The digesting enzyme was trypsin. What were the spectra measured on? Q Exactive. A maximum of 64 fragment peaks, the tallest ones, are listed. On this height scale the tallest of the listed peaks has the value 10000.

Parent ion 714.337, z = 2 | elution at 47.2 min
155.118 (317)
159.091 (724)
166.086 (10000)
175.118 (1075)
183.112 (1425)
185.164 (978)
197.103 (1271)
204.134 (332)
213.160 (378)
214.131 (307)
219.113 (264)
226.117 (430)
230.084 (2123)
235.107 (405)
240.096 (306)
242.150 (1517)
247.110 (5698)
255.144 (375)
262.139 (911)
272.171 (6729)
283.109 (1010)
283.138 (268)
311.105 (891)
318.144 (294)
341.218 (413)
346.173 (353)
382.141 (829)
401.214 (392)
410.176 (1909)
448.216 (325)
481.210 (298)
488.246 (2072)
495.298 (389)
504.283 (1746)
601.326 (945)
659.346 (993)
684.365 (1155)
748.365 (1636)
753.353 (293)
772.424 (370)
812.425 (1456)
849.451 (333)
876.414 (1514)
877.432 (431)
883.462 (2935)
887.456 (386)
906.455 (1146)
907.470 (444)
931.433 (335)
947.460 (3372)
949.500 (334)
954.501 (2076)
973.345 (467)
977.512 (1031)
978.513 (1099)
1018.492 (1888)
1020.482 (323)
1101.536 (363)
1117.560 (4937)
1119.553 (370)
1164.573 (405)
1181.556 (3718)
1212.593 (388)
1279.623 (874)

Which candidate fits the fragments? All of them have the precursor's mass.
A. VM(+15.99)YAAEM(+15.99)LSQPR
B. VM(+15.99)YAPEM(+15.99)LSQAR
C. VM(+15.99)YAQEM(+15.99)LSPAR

Choice A (VM(+15.99)YAAEM(+15.99)LSQPR). Ion matches (b and y): 9 for A, 7 for B and 7 for C.

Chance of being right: 99%
Marked peaks: y2 at 272.17, b2 at 247.11, y10-CH4SO at 1117.56, y10 at 1181.56, y8 at 947.46, y8-CH4SO at 883.46, y9-CH4SO at 954.50, b5-CH4SO at 488.25, b3 at 410.18, y9 at 1018.49, y7 at 876.41, y7-CH4SO at 812.43, b2-CH4SO at 183.11, y1 at 175.12, internal M(+15.99)YA at 382.14, y2-NH3 at 255.14, b3-CH4SO at 346.17, b4 at 481.21, a2 at 219.11